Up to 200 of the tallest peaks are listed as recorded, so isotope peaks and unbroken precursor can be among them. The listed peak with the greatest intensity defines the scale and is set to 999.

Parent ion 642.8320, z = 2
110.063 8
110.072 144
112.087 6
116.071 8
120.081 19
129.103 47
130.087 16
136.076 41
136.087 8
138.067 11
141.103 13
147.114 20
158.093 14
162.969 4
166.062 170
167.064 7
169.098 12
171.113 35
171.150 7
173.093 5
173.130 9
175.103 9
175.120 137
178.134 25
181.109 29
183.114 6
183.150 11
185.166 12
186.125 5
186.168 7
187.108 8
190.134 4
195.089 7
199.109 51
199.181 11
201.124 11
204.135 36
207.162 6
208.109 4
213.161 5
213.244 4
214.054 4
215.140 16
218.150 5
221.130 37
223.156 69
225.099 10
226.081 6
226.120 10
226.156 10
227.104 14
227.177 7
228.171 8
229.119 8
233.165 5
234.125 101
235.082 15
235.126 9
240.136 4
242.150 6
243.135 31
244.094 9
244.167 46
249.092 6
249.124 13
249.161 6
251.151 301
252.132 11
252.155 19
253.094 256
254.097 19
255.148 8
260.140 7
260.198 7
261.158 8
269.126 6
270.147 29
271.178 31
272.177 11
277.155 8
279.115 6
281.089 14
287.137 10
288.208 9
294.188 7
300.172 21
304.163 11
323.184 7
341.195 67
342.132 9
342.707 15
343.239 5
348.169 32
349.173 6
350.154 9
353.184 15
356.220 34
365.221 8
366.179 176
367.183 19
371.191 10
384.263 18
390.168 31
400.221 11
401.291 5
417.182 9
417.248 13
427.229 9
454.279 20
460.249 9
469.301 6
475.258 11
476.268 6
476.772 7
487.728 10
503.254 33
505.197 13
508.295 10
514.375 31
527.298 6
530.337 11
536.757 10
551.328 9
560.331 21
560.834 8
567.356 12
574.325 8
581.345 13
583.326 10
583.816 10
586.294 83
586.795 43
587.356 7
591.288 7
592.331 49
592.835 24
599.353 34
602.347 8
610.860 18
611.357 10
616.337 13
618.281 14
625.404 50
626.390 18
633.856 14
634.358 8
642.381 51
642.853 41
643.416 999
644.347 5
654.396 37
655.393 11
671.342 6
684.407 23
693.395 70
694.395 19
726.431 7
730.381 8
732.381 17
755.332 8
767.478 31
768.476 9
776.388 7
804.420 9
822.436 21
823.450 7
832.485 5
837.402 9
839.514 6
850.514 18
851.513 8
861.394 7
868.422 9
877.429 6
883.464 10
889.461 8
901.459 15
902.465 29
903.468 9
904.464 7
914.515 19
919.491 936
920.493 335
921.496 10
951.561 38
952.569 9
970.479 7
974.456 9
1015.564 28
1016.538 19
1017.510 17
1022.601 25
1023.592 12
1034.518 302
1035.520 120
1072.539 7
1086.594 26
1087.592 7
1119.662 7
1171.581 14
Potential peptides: {"IHDPEYLIER": 0.99}
Formula: C58H89N15O18
Monoisotopic mass: 1283.6510 Da
Error: -1.2 ppm
Backbone bonds with an ion: 9 of 9
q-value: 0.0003
Protein's organism: Drosophila melanogaster
Observed mass: 1283.649 Da
Residues the ladder does not order: none
Marked peaks:
919.491	y7
920.493	y7 isotope
1034.518	y8
251.151	b2
253.094	int. HD
366.179	b3
110.072	imm. H
175.120	y1
1035.520	y8 isotope
586.294	y9++
693.395	y5
223.156	a2
199.109	int. PE-CO
586.795	y9++ isotope
136.076	imm. Y
356.220	int. LIE
503.254	int. PEYL
348.169	b3-H2O
243.135	int. IE
390.168	int. PEY
902.465	y7-NH3
822.436	y6
254.097	int. HD isotope
694.395	y5 isotope
367.183	b3 isotope
252.155	b2 isotope
215.140	int. IE-CO
227.104	int. PE
158.093	y1-NH3
1171.581	y9
417.248	y3
616.337	int. PEYLI
505.197	int. DPEY
400.221	y3-NH3
199.181	int. LI-CO
530.337	y4
304.163	y2
287.137	y2-NH3
225.099	int. HD-CO
921.496	y7 2nd isotope
868.422	b7
342.132	int. DPE
460.249	y7++
903.468	y7-NH3 isotope
277.155	int. YL
755.332	b6
227.177	int. LI
904.464	y7-NH3 2nd isotope
112.087	imm. R-NH3
349.173	b3-H2O isotope
249.161	int. YL-CO

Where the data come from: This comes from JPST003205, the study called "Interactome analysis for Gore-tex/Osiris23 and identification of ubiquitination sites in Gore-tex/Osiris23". Sample from Drosophila melanogaster. Recorded for this sample: strain: Schneider 2 (S2) cells; material: cultured cells; medium: Sf-900II serum-free medium. The digesting enzyme was trypsin.